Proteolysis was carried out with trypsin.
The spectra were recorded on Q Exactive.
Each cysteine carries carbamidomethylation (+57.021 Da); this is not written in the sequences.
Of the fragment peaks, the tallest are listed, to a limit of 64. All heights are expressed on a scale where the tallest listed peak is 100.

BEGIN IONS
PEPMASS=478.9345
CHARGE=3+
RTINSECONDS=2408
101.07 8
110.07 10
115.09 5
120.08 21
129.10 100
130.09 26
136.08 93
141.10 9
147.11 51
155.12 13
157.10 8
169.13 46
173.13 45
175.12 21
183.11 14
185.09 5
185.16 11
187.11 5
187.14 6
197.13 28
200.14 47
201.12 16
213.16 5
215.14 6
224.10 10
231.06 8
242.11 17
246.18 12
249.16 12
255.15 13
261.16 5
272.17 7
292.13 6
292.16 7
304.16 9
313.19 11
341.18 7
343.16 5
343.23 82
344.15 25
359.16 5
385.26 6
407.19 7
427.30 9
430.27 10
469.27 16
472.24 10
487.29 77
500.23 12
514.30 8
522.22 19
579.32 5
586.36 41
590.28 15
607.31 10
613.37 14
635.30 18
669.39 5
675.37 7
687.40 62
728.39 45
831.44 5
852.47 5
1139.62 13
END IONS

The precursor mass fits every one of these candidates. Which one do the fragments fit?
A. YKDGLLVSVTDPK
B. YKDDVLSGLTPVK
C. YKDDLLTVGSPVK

YKDDLLTVGSPVK, candidate C.

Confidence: 99%
Assignments:
129.10: y1-H2O
136.08: imm. Y
343.23: y3
487.29: y5
687.40: y7
147.11: y1
169.13: internal PV-CO
173.13: internal TV-CO
586.36: y6
197.13: internal PV
130.09: y1-NH3
344.15: internal DDL
522.22: b4
635.30: b5
242.11: internal GSP
201.12: internal TV
469.27: y5-H2O
183.11: internal TV-H2O
246.18: y2
224.10: internal GSP-H2O
607.31: a5
430.27: y4
472.24: internal KDDL
157.10: internal VG
231.06: internal DD
341.18: internal VGSP
292.16: b2
407.19: b3
187.14: internal LT-CO
215.14: internal LT
185.09: internal SP
669.39: y7-H2O
359.16: internal KDD